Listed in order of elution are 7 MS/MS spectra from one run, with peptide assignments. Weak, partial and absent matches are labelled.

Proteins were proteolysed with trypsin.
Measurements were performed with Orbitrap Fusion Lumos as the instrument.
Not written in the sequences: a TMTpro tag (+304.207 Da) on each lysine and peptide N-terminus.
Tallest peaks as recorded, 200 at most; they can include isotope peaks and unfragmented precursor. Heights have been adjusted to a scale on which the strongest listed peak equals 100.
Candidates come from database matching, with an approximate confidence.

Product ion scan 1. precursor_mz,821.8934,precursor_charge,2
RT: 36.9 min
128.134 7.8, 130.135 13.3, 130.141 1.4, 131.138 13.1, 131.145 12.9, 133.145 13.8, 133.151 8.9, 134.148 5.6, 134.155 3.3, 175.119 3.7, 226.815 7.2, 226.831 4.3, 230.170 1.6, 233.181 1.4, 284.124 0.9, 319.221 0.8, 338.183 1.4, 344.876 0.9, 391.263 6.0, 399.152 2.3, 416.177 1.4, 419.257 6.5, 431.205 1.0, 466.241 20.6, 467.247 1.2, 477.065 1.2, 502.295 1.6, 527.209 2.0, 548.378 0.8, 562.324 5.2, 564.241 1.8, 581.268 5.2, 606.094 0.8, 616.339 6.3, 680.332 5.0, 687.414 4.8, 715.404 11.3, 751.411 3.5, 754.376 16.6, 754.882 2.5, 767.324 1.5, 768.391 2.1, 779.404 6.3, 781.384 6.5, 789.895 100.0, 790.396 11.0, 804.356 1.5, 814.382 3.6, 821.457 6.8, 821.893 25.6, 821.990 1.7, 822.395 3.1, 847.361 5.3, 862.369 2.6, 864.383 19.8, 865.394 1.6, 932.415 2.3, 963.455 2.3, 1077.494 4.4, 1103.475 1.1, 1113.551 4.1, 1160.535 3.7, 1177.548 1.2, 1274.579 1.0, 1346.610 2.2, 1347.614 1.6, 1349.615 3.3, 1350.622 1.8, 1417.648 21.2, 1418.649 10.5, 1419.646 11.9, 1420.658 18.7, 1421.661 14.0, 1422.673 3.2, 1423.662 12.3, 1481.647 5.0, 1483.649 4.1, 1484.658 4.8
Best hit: NM[+15.9949]NVPGEDQYR
Assignment confidence: high
Alternative assignments: nothing close
Molecular formula: C62[13C]7H108N18[15N]2O24S; Share of listed intensity explained: 64%; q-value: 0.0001
Fragment annotation:
  128.134 reporter
  130.135 reporter
  130.141 reporter
  131.138 reporter
  131.145 reporter
  133.145 reporter
  133.151 reporter
  134.148 reporter
  134.155 reporter
  175.119 y1
  284.124 PGE internal
  338.183 y2
  391.263 a1
  399.152 PGED internal
  419.257 b1
  466.241 y3
  467.247 y3 13C
  502.295 b2-CH4SO
  527.209 PGEDQ internal
  564.241 y4-NH3
  581.268 y4
  616.339 b3-CH4SO
  680.332 b3
  715.404 b4-CH4SO
  751.411 a4
  767.324 y6
  779.404 b4
  789.895 precursor-CH4SO^2+
  790.396 precursor-CH4SO^2+ 13C
  821.893 precursor^2+
  822.395 precursor^2+ 13C
  847.361 y7-NH3
  864.383 y7
  865.394 y7 13C
  963.455 y8
  1077.494 y9
  1113.551 b8-CH4SO
  1160.535 y10-CH4SO
  1177.548 b8

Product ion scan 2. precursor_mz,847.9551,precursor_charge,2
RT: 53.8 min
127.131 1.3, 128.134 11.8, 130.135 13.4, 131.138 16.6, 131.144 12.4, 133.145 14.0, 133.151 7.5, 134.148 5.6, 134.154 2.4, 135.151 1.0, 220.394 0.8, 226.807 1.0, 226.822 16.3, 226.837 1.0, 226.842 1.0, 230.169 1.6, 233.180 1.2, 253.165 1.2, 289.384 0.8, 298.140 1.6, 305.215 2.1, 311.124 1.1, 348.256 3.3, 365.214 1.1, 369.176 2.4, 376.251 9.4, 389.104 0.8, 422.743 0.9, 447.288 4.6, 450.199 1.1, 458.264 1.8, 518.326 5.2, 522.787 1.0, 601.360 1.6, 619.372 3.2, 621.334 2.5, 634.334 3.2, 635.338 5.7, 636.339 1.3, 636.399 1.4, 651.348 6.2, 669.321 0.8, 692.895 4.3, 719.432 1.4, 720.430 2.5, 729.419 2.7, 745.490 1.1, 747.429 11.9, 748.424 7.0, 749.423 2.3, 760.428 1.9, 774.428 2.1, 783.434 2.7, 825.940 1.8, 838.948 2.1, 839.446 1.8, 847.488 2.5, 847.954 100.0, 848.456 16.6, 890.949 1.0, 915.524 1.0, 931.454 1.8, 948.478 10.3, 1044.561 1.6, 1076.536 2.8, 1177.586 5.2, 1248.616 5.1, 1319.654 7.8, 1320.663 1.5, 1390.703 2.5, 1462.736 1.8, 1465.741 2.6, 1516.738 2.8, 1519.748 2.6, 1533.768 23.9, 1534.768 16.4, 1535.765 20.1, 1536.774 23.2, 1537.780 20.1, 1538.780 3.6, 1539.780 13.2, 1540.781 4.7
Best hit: AAATQPAEALRYE
Assignment confidence: high
Alternative assignments: nothing close
Molecular formula: C68[13C]7H120N18[15N]2O24; Share of listed intensity explained: 60%; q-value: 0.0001
Fragment annotation:
  127.131 reporter
  128.134 reporter
  130.135 reporter
  131.138 reporter
  131.144 reporter
  133.145 reporter
  133.151 reporter
  134.148 reporter
  134.154 reporter
  135.151 reporter
  298.140 PAE internal
  305.215 tag ion
  311.124 y2
  348.256 a1
  369.176 PAEA internal
  376.251 b1
  447.288 b2
  450.199 y3-NH3
  518.326 b3
  601.360 b4-H2O
  619.372 b4
  651.348 y5
  692.895 b11^2+
  719.432 a5
  729.419 b5-H2O
  747.429 b5
  774.428 b12^2+
  838.948 precursor-H2O^2+
  839.446 precursor-H2O^2+ 13C
  847.954 precursor^2+
  848.456 precursor^2+ 13C
  915.524 b7
  931.454 y8-NH3
  948.478 y8
  1044.561 b8
  1076.536 y9
  1177.586 y10
  1248.616 y11
  1319.654 y12
  1320.663 y12 13C

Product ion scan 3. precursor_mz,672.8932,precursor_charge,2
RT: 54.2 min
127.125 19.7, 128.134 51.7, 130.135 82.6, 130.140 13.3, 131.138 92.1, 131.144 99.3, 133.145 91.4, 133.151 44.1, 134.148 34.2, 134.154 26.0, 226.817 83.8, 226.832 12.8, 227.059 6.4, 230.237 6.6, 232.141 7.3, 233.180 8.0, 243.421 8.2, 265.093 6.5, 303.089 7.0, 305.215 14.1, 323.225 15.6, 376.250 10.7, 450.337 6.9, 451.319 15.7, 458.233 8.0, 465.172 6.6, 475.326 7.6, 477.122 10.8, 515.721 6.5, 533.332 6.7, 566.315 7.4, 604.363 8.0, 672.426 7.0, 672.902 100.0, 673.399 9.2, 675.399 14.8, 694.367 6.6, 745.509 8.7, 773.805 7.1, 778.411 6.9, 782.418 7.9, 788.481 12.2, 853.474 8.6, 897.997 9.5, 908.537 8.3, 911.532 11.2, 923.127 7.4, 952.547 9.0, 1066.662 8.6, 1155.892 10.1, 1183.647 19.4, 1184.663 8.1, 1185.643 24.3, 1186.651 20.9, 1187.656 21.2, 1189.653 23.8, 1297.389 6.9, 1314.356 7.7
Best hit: EAVAIVPEGR
Assignment confidence: fairly high
Alternative assignments: nothing close
Molecular formula: C53[13C]7H102N14[15N]2O18; Share of listed intensity explained: 52%; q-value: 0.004
Fragment annotation:
  127.125 reporter
  128.134 reporter
  130.135 reporter
  130.140 reporter
  131.138 reporter
  131.144 reporter
  133.145 reporter
  133.151 reporter
  134.148 reporter
  134.154 reporter
  232.141 y2
  305.215 tag ion
  458.233 y4
  604.363 b3
  675.399 b4
  788.481 b5
  911.532 y9

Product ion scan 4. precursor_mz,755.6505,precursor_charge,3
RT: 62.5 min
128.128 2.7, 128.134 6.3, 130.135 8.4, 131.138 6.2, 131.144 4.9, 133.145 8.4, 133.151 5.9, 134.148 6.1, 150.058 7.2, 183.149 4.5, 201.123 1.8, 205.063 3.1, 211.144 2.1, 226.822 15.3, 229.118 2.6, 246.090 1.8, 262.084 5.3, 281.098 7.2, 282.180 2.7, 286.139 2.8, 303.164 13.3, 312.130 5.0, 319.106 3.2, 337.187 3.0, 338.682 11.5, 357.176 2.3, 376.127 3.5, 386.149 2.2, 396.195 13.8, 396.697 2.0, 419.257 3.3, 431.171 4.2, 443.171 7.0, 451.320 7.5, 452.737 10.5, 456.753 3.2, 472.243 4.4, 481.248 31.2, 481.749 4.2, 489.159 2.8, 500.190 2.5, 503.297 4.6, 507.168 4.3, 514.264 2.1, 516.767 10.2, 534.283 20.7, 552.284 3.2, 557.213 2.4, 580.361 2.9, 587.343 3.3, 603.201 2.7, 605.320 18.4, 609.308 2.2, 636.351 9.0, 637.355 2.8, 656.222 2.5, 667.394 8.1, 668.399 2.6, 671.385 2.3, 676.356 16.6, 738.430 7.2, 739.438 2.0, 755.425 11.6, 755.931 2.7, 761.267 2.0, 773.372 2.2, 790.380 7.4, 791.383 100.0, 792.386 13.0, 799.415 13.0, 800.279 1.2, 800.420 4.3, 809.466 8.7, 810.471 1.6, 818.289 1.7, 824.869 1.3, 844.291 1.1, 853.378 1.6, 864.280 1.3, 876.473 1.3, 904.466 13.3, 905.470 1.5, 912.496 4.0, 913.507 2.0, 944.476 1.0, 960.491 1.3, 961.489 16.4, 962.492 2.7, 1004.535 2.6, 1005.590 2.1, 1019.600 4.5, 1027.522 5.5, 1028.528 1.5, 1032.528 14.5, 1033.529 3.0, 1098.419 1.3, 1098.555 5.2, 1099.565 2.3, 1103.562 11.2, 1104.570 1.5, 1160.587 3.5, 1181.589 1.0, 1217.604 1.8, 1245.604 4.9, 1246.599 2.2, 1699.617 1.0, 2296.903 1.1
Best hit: NDAADLGAAGGM[+15.9949]GGMGGM[+15.9949]GGMM
Assignment confidence: low
Alternative assignments: NDAADLGAAGGMGGM[+15.9949]GGM[+15.9949]GGMM (very low); NDAADLGAAGGM[+15.9949]GGM[+15.9949]GGMGGMM (very low)
Localization is not certain.
Fragment annotation under the best match:
  128.128 reporter
  128.134 reporter
  130.135 reporter
  131.138 reporter
  131.144 reporter
  133.145 reporter
  133.151 reporter
  134.148 reporter
  150.058 y1
  201.123 DL-CO internal
  205.063 GM[+15.9949] internal
  229.118 DL internal
  246.090 GGM internal
  262.084 GGM[+15.9949] internal
  281.098 y2
  286.139 DLG internal
  319.106 GGM[+15.9949]G internal
  357.176 ADLG internal
  419.257 b1
  534.283 b2
  605.320 b3
  656.222 y7
  676.356 b4
  773.372 b5-H2O
  791.383 b5
  792.386 b5 13C
  876.473 a6
  904.466 b6
  905.470 b6 13C
  961.489 b7
  962.492 b7 13C
  1004.535 a8
  1032.528 b8
  1033.529 b8 13C
  1103.562 b9
  1104.570 b9 13C
  1160.587 b10
  1217.604 b11

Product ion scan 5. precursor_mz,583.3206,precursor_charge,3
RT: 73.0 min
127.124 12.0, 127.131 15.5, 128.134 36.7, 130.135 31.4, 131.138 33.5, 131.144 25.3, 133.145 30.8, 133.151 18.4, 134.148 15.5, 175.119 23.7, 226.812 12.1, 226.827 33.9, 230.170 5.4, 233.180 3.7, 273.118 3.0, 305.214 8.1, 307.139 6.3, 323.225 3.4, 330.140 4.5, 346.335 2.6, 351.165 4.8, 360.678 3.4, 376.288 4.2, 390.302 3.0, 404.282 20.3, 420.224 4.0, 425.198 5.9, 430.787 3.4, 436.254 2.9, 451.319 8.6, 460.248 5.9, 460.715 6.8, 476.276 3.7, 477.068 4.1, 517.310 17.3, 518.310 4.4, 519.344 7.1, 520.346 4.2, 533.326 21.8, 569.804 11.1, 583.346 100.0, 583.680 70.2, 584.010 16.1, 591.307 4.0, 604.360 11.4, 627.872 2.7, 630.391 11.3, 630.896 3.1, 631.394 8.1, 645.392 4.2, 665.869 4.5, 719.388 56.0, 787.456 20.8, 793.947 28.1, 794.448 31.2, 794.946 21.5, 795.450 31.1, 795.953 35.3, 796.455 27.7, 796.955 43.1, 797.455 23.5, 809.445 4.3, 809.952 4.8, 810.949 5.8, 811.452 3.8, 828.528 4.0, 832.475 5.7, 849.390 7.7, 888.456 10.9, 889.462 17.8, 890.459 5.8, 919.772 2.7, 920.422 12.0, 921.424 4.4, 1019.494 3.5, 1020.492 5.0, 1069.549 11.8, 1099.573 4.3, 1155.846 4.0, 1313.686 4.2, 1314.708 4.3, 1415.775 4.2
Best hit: NGDEEAVVLGAITR
Assignment confidence: fairly high
Alternative assignments: nothing close
Molecular formula: C68[13C]7H127N19[15N]2O26; Share of listed intensity explained: 29%; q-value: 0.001
Fragment annotation:
  127.124 reporter
  127.131 reporter
  128.134 reporter
  130.135 reporter
  131.138 reporter
  131.144 reporter
  133.145 reporter
  133.151 reporter
  134.148 reporter
  175.119 y1
  305.214 tag ion
  476.276 b2
  517.310 y5
  518.310 y5 13C
  591.307 b3
  630.391 y6
  631.394 y6 13C
  828.528 y8
  849.390 b5
  920.422 b6
  921.424 b6 13C
  1019.494 b7

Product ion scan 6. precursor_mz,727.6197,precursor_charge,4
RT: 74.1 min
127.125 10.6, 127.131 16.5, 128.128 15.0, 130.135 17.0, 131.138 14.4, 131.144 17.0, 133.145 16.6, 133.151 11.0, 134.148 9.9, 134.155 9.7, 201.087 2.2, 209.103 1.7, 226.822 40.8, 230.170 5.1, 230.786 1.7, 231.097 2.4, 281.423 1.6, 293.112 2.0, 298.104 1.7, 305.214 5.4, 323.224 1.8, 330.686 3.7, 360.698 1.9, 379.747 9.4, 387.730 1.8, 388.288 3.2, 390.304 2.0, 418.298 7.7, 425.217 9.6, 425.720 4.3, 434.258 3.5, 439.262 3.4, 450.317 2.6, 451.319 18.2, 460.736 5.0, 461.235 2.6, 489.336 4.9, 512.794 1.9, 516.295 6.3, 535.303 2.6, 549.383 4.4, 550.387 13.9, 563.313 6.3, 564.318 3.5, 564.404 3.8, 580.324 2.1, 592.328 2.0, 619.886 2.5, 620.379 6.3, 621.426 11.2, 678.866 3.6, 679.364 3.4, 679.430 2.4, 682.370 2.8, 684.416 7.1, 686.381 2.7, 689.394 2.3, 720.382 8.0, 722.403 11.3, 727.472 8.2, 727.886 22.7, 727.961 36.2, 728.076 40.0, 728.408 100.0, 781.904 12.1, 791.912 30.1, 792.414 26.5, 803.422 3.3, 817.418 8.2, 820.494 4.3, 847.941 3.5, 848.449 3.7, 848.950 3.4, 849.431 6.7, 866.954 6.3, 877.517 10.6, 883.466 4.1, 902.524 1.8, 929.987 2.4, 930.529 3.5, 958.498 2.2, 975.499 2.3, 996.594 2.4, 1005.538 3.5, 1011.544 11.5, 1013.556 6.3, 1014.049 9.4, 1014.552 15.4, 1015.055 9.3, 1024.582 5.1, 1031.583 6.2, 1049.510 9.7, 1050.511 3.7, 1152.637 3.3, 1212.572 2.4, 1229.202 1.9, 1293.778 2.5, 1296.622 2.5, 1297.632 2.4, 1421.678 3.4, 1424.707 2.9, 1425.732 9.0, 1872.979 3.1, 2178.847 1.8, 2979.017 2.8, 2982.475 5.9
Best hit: ETGQEAEYLPEGYRWDDLK
Assignment confidence: high
Alternative assignments: nothing close
Molecular formula: C118[13C]14H197N27[15N]4O42; Share of listed intensity explained: 31%; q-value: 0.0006
Fragment annotation:
  127.125 reporter
  127.131 reporter
  128.128 reporter
  130.135 reporter
  131.138 reporter
  131.144 reporter
  133.145 reporter
  133.151 reporter
  134.148 reporter
  134.155 reporter
  305.214 tag ion
  434.258 b1
  451.319 y1
  535.303 b2
  564.404 y2
  592.328 b3
  678.866 y8^2+
  679.364 y8^2+ 13C
  679.430 y3
  720.382 b4
  791.912 y10^2+
  792.414 y10^2+ 13C
  849.431 b5
  929.987 y12^2+
  1049.510 b7
  1050.511 b7 13C
  1212.572 b8
Looks chimeric with: LAMSLGFQTGDHAVK, 3+, precursor 728.41. Ions: b2 489.336, y2 550.387, b3 620.379, y3 621.426, b5 820.494, b6 877.517, y6 930.529, b7 1024.582, y7 1031.583, b8 1152.637, b11 1425.732

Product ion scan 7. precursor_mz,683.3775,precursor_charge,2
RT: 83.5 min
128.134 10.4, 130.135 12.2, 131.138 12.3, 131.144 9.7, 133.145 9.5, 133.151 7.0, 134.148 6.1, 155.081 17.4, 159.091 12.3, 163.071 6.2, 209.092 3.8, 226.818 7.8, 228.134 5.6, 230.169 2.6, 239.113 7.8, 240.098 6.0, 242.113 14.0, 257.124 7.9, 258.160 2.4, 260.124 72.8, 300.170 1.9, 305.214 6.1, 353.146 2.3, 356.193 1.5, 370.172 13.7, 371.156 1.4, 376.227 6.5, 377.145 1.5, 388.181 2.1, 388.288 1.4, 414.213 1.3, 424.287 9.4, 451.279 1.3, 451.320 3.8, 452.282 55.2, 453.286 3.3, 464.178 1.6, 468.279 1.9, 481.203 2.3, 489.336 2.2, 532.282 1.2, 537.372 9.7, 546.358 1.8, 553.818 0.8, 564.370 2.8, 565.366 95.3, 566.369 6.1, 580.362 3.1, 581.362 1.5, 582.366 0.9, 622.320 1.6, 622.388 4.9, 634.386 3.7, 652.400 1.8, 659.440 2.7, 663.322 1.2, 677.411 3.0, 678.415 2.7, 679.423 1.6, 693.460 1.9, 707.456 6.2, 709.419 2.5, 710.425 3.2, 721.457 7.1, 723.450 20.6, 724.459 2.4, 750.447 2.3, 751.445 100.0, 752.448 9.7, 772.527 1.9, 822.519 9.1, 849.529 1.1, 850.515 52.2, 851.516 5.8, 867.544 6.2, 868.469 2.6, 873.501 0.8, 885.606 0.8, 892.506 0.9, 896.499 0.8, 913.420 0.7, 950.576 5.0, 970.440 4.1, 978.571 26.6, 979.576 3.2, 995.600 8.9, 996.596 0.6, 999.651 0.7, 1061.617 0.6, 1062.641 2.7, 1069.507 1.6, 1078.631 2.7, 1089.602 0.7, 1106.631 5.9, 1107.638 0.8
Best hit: FIWVQQPGS
Assignment confidence: high
Alternative assignments: nothing close
Molecular formula: C59[13C]7H97N13[15N]2O16; Share of listed intensity explained: 81%; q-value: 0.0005
Fragment annotation:
  128.134 reporter
  130.135 reporter
  131.138 reporter
  131.144 reporter
  133.145 reporter
  133.151 reporter
  134.148 reporter
  155.081 PG internal
  159.091 imm W
  163.071 y2
  228.134 VQ internal
  242.113 y3-H2O
  257.124 QQ internal
  260.124 y3
  300.170 IW internal
  305.214 tag ion
  356.193 VQQ internal
  370.172 y4-H2O
  371.156 y4-NH3
  388.181 y4
  414.213 WVQ internal
  424.287 a1
  452.282 b1
  453.286 b1 13C
  537.372 a2
  565.366 b2
  566.369 b2 13C
  723.450 a3
  724.459 a3 13C
  751.445 b3
  752.448 b3 13C
  822.519 a4
  850.515 b4
  851.516 b4 13C
  950.576 a5
  978.571 b5
  979.576 b5 13C
  1078.631 a6
  1089.602 b6-NH3
  1106.631 b6
  1107.638 b6 13C
Looks chimeric with: AIYESLVGSYMTAGQR, 3+, precursor 684.02. Ions: b2 489.336, y5 532.282, b3 652.400, y6 663.322, b5 868.469, y8 913.420, y9 970.440, y10 1069.507